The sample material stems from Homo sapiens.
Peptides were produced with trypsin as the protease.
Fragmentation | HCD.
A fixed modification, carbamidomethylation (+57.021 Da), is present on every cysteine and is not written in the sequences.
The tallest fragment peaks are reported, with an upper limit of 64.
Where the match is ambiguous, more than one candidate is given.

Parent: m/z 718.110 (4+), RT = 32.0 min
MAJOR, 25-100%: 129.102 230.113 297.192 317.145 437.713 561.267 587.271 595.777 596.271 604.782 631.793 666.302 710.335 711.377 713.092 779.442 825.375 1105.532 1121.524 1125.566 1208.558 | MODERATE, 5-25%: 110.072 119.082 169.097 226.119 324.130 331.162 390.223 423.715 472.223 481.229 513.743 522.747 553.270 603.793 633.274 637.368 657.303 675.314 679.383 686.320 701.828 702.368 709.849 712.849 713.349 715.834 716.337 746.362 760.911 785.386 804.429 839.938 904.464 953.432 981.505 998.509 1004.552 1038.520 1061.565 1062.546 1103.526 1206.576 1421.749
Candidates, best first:
1. DAHATHLQSTEASVPAKSGPVVQTM[+15.9949]YK 99%
PTMs: oxidation on M25 | Monoisotopic mass: 2868.4076 Da | Matched intensity: 56% | Backbone bonds with an ion: 15 of 26 | Source protein: Homeobox protein TGIF2LY (TGIF2LY, Q8IUE0) | Organism: Homo sapiens | Neutral mass: 2868.411 Da | Stretches of unproven order: D1-H3, A4-H6, P15-K17, P20-V21, Q23-K27
Ions assigned: 230.113 int QT, 711.377 y13++, 666.302 b13-H2O++, 317.145 b6++, 437.713 b8++, 1125.566 y10, 596.271 b11++, 129.102 y1-H2O, 297.192 int PAK, 587.271 b11-H2O++, 631.793 b12++, 839.938 y16++, 679.383 y13-CH4SO++, 981.505 y8, 522.747 b10-H2O++, 804.429 y15++, 633.274 b6, 675.314 b13++, 1038.520 y9, 716.337 b14-NH3++, 715.834 b14-H2O++, 746.362 b7, 702.368 y13-H2O++, 481.229 b9++, 998.509 y19++, 785.386 y6, 1061.565 y10-CH4SO, 1421.749 y13, 472.223 b9-H2O++, 686.320 y5, 904.464 y17++, 324.130 b3, 169.097 int PA, 1062.546 y20++, 760.911 y14++, 110.072 Imm-H